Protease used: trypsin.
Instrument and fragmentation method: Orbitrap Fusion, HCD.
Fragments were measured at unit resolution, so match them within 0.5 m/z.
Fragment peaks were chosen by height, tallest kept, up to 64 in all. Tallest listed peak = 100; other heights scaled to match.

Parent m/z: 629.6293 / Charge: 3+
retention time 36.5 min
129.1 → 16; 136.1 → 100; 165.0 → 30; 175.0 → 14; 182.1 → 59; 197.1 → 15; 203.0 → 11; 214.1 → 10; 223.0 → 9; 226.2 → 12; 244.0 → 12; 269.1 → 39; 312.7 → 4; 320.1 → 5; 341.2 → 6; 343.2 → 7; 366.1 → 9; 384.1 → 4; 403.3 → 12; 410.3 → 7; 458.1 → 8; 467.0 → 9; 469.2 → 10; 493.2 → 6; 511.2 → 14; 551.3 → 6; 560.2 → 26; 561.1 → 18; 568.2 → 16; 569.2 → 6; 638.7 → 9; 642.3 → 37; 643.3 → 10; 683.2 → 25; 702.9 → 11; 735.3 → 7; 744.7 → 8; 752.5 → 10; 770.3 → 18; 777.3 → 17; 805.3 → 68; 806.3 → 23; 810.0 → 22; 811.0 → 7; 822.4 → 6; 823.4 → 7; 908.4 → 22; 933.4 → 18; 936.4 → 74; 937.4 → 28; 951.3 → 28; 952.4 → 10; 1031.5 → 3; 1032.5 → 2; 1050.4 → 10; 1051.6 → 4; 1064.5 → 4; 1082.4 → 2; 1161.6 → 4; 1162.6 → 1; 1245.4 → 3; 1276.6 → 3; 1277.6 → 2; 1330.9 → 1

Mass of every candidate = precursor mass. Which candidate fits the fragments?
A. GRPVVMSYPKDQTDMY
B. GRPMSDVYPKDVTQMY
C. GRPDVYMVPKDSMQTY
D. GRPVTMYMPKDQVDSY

Result: D, GRPVTMYMPKDQVDSY.

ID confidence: very high
Marked peaks: y1+ +Y = 182.1, y2+ +S = 269.1, y3+ +D = 384.1, y8+ = 951.3, y9+ +M = 1082.4, y10+ +Y = 1245.4, b2+ +GR = 214.1, b4+ +PV = 410.3, b5+ +T = 511.2, b6+ +M = 642.3, b7+ +Y = 805.3, b7++ = 403.3, b8+ +M = 936.4, b10+ +PK = 1161.6, b11+ +D = 1276.6, b11++ = 638.7, b12++ +Q = 702.9, b13++ +V = 752.5, b14++ +D = 810.0, y1-NH3+ = 165.0, y3-H2O+ = 366.1, y8-H2O+ = 933.4, y9-H2O+ = 1064.5, b5-H2O+ = 493.2, a7+ = 777.3, imm. Y = 136.1, b6+ isotope = 643.3, b7+ isotope = 806.3, b8+ isotope = 937.4, y8+ isotope = 952.4, b10+ isotope = 1162.6, b11+ isotope = 1277.6